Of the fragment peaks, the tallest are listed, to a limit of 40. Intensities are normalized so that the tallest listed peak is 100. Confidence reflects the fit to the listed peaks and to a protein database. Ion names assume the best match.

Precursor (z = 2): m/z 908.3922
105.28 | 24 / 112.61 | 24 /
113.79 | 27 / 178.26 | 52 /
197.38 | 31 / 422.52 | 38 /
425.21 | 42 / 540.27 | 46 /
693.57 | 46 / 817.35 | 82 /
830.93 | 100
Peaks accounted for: 425.21: y3+ +YSR, 817.35: y6+ +NYD
Potential peptides:
  VDLNNEDAQNYDYSR (0.60)
Precursor neutral mass: 1814.770 Da

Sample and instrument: Digestion protease: trypsin. Ion dissociation was performed by HCD.